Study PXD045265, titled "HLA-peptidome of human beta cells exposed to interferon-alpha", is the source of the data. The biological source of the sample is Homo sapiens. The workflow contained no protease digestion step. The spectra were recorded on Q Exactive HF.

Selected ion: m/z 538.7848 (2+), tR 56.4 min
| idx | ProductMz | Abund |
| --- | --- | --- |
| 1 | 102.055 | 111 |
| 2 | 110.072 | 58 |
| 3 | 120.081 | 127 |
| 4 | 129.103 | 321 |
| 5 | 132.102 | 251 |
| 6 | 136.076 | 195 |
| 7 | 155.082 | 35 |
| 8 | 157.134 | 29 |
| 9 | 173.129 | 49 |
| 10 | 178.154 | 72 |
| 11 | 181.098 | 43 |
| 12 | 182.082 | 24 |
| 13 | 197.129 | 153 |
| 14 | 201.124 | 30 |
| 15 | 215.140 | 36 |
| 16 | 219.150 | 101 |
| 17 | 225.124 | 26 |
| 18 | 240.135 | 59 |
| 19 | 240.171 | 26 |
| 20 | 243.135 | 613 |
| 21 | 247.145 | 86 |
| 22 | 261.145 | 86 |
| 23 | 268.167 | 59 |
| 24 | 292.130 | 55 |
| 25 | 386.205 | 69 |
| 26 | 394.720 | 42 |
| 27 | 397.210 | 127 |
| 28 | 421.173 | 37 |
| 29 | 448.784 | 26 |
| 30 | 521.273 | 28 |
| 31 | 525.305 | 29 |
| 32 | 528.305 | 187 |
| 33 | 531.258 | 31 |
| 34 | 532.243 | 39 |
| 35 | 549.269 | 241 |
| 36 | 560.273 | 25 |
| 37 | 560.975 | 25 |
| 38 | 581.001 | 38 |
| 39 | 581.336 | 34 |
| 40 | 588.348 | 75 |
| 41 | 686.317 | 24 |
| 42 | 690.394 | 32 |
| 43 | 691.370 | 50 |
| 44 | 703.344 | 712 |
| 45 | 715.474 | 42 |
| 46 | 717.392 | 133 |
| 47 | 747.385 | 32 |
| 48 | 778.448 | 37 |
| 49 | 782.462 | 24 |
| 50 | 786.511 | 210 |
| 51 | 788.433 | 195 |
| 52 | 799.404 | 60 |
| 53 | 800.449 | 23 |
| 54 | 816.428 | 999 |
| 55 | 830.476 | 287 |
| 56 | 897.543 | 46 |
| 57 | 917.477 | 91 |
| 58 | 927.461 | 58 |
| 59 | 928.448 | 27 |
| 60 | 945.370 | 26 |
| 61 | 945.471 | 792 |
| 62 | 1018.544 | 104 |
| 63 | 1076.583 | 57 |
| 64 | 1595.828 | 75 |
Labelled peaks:
132.102  y1 +I
261.145  y2 +E
528.305  y5 +PGI
691.370  y6 +Y
386.205  b3 +KEQ
549.269  b4 +Y
703.344  b6 +PG
816.428  b7 +I
945.471  b8 +E
243.135  y2-H2O
240.135  b2-H2O
531.258  b4-H2O
532.243  b4-NH3
686.317  b6-NH3
799.404  b7-NH3
927.461  b8-H2O
928.448  b8-NH3
521.273  a4
788.433  a7
917.477  a8
155.082  internal PG
268.167  internal PGI
292.130  internal QY
397.210  internal PGIE
421.173  internal EQY
102.055  imm(E)
136.076  imm(Y)
Peptide call: KEQYPGIEI (99%)
Formula: C49H77N11O16
Mass error: +0.1 ppm
Matched intensity: 67%
Measured neutral mass: 1075.555 Da
Order taken from the database: K1-Q3, P5-G6